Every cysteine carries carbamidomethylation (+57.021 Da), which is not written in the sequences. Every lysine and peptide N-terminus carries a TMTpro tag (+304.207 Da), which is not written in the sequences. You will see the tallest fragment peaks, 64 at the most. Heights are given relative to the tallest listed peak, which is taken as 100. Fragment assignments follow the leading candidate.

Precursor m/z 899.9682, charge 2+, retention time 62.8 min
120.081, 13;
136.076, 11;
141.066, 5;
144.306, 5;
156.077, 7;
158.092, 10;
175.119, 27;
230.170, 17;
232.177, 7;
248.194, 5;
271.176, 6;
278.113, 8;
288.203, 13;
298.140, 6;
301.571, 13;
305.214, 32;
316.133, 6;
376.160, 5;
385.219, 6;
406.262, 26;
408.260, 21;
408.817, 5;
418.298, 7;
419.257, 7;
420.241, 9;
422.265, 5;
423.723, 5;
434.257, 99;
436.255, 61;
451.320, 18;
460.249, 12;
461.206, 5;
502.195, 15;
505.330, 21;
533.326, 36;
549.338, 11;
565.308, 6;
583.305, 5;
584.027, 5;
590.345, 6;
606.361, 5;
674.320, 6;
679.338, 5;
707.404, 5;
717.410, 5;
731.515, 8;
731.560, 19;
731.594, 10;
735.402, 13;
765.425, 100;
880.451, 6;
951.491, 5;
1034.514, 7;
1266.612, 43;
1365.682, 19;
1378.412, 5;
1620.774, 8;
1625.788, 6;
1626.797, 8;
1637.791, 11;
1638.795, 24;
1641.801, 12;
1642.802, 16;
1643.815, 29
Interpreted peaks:
ion	m/z
y6	765.43
b1	434.26
y11	1266.61
b2	533.33
intact tag	305.21
y1	175.12
a1	406.26
a2	505.33
y12	1365.68
internal PSMAD	502.20
y2	288.20
immonium Y	136.08
y1-NH3	158.09
internal YN	278.11
b7	1034.51
internal PSM	316.13
y2-NH3	271.18
y4	565.31
y3-NH3	385.22
y7	880.45
b4	717.41
y8	951.49
Call: EVPSMADSLYNIR (prob. 99%)
Mods: only the fixed ones
Theoretical neutral mass: 1797.9256 Da
Matched intensity: 53%
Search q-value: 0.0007
Source protein: Calmodulin-regulated spectrin-associated protein 1 (Camsap1, D3Z8E6)
Residues: 294-306
Protein's organism: Rattus norvegicus
Neutral mass: 1797.922 Da
Residues the ladder does not order: P3-S4, S8-L9, Y10-N11

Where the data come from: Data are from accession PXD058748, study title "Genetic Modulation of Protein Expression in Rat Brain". Sampled organism(s): Rattus norvegicus. Sample conditions: material: whole brain. Digest: trypsin. The peptide ions were fragmented by HCD; the mass spectrometer was Orbitrap Fusion.